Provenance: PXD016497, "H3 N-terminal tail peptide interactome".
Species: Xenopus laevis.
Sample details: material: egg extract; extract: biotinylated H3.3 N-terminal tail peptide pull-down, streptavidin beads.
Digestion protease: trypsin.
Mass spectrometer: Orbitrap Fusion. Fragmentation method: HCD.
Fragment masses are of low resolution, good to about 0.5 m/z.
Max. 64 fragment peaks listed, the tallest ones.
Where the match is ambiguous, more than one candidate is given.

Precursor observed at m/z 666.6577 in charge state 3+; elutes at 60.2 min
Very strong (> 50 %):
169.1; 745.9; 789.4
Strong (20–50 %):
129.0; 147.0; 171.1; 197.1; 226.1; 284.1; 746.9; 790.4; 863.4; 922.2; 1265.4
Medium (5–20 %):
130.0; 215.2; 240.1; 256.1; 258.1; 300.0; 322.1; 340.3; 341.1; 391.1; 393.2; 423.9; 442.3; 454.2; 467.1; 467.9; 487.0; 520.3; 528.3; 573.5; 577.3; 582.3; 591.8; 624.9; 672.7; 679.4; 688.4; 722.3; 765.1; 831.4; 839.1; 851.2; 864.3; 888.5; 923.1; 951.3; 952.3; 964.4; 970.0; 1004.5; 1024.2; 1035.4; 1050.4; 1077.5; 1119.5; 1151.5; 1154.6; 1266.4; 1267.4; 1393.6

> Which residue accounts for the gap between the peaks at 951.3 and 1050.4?
That is a gap of 99.1, so it matches valine (V) (residue mass 99.1).

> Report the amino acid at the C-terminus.
That is lysine (K).

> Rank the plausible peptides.
1) (pyro)-QLPVSPQNTVSVRCDEDK (prob. 0.99)

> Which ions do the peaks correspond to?
147.0: y1, 391.1: y3, 765.1: y6, 951.3: y8, 1050.4: y9, 1151.5: y10, 1265.4: y11, 1393.6: y12, 745.9: y13^2, 789.4: y14^2, 839.1: y15^2, 322.1: b3, 129.0: y1-H2O, 688.4: y12-H2O^2, 197.1: a2, 393.2: a4, 577.3: a6, 952.3: y8 13C, 1266.4: y11 13C

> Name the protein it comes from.
Zona pellucida sperm-binding protein 3 (zp3.S, Q91728), residues 62 to 79 (other genes whose proteins hold it: 1).